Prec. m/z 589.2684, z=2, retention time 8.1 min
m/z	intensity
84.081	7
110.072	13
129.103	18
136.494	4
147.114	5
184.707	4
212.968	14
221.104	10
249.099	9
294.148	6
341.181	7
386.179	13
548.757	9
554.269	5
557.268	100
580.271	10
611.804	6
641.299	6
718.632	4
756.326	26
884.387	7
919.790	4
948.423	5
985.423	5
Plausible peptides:
1. NRDPASDQM(ox)K	0.99
Modifications: oxidation on M9
Precursor mass error: +2.5 ppm
Share of listed intensity explained: 65%
Backbone bonds with an ion: 6 of 9
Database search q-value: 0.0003
Protein match: Catalase (CAT, P00432)
Protein positions: 4-13
Organism: Bos taurus
Peptide ends: one end was not made by the enzyme
Order not shown by the fragments: N1-D3, P4-A5
What each peak is: imm K-NH3 (84.081); y1-H2O (129.103); y1 (147.114); y2 (294.148); b3 (386.179); b5 (554.269); p-CH4SO 2+ (557.268); b6 (641.299); b7 (756.326); b8 (884.387)

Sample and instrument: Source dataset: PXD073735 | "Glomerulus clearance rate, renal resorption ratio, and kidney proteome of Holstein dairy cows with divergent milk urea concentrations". Sample origin: Bos taurus. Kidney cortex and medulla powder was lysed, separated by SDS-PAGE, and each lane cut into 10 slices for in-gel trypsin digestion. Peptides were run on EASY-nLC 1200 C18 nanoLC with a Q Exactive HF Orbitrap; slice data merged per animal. Conditions of this sample: strain: German Holstein; material: kidney cortex and medulla; medium: total mixed ration, 15% crude protein. Enzyme used for proteolysis: trypsin. Mass spectrometer used: Q Exactive HF.